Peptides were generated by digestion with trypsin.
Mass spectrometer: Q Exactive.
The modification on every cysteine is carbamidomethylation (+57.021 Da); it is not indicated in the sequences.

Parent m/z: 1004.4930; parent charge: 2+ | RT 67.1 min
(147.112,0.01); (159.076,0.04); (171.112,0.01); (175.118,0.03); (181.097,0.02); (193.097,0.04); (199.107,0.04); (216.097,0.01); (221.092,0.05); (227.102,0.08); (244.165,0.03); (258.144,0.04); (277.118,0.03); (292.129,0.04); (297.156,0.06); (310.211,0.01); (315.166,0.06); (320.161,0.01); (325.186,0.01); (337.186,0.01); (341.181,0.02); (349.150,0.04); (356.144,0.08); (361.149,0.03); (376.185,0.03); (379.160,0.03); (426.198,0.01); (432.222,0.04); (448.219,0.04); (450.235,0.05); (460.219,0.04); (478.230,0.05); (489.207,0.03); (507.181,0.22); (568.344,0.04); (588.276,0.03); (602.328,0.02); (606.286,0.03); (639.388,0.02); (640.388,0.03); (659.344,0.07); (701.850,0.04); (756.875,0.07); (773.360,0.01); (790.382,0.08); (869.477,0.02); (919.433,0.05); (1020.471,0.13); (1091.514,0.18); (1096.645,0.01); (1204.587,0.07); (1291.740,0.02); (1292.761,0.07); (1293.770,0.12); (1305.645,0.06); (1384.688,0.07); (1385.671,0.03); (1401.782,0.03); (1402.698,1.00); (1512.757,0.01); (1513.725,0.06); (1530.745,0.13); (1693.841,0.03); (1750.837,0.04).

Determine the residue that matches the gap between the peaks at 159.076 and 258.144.
Observed 99.068, residue mass 99.068, matched to valine (V).

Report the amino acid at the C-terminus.
R = arginine.

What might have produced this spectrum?
#1 SAVGYQPTLATEMGGLQER	99%

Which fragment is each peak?
b2 (159.076) | AV internal (171.112) | y1 (175.118) | PT-H2O internal (181.097) | GY-CO internal (193.097) | PT internal (199.107) | GY internal (221.092) | b3 (258.144) | YQ internal (292.129) | b4-H2O (297.156) | b4 (315.166) | VGY internal (320.161) | GYQ internal (349.150) | y3 (432.222) | VGYQ internal (448.219) | a5 (450.235) | b5-H2O (460.219) | b5 (478.230) | b6-H2O (588.276) | y5 (602.328) | b6 (606.286) | y6 (659.344) | y13++ (701.850) | y14-H2O++ (756.875) | y7-NH3 (773.360) | y7 (790.382) | y8 (919.433) | y9 (1020.471) | y10 (1091.514) | y11 (1204.587) | y12 (1305.645) | y13-H2O (1384.688) | y13-NH3 (1385.671) | y13 (1402.698) | y14-H2O (1512.757) | y14-NH3 (1513.725) | y14 (1530.745) | y15 (1693.841) | y16 (1750.837)

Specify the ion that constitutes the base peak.
For m/z 1402.698, the assignment is y13: the last 13 residues (PTLATEMGGLQER), charge 1+.